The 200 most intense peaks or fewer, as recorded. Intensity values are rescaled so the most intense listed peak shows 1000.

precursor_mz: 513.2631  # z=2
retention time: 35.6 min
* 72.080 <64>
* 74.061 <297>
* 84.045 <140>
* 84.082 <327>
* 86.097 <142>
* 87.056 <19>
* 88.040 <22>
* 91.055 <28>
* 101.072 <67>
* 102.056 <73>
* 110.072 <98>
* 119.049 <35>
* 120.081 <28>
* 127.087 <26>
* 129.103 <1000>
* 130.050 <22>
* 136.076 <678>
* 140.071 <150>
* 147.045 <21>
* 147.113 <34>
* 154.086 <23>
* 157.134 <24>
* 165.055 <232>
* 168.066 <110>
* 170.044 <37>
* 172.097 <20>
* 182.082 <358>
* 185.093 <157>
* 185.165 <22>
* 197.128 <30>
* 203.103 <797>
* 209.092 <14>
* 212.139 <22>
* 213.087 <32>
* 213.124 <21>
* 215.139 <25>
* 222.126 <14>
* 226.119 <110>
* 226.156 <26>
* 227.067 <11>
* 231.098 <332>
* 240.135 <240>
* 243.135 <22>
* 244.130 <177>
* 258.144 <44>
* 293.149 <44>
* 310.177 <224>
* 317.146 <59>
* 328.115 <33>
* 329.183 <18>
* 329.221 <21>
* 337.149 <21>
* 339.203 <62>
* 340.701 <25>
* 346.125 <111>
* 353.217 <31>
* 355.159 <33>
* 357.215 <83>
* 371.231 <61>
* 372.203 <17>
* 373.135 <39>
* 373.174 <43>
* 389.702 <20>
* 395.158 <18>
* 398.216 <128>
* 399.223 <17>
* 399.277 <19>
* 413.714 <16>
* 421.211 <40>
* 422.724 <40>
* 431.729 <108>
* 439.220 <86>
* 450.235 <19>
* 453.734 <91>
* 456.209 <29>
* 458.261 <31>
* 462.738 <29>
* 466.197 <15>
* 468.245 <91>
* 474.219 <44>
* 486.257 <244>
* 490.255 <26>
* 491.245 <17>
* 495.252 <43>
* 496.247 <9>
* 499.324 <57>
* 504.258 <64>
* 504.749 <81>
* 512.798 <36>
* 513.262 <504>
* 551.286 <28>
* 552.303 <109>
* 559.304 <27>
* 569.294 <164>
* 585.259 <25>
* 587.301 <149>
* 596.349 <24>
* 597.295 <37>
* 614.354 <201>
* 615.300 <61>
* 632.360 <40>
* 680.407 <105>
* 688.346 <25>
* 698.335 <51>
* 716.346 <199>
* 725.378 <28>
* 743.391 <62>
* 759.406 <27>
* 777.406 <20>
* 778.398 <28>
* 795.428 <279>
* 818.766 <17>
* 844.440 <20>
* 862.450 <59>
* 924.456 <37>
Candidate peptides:
  TEDKLEKY (99%)
Modified residues: none; Elemental formula: C45H72N10O17; Theoretical neutral mass: 1024.5077 Da; Mass error: +3.9 ppm; Explained intensity: 65%; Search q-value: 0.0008; From protein: RecQ-like DNA helicase BLM (BLM, P54132); Residues: 1267-1274; Protein's organism: Homo sapiens; Precursor neutral mass: 1024.512 Da
Peak annotations: 182.082 -> y1, 310.177 -> y2, 439.220 -> y3, 552.303 -> y4, 680.407 -> y5, 340.701 -> y5++, 795.428 -> y6, 398.216 -> y6++, 924.456 -> y7, 462.738 -> y7++, 231.098 -> b2, 346.125 -> b3, 474.219 -> b4, 587.301 -> b5, 716.346 -> b6, 844.440 -> b7, 422.724 -> b7++, 293.149 -> y2-NH3, 421.211 -> y3-H2O, 777.406 -> y6-H2O, 778.398 -> y6-NH3, 389.702 -> y6-NH3++, 453.734 -> y7-H2O++, 213.087 -> b2-H2O, 328.115 -> b3-H2O, 456.209 -> b4-H2O, 569.294 -> b5-H2O, 698.335 -> b6-H2O, 413.714 -> b7-H2O++, 74.061 -> a1, 203.103 -> a2, 504.258 -> precursor-H2O++, 504.749 -> precursor-NH3++, 513.262 -> precursor++, 215.139 -> internal LE-CO, 240.135 -> internal EK-H2O, 243.135 -> internal LE, 244.130 -> internal DK, 258.144 -> internal EK, 353.217 -> internal KLE-H2O, 355.159 -> internal EDK-H2O, 357.215 -> internal DKL, 371.231 -> internal KLE, 373.174 -> internal EDK, 486.257 -> internal EDKL, 499.324 -> internal KLEK, 84.045 -> immonium E-H2O, 84.082 -> immonium K-NH3, 86.097 -> immonium L/I, 88.040 -> immonium D, 102.056 -> immonium E, 136.076 -> immonium Y

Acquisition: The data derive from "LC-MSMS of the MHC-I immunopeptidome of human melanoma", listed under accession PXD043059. The specimen is from Homo sapiens. Sample details: extract: MHC class I immunoprecipitated peptides. Was there a digestion step? No, the peptides were measured without protease treatment. Acquisition was done on orbitrap.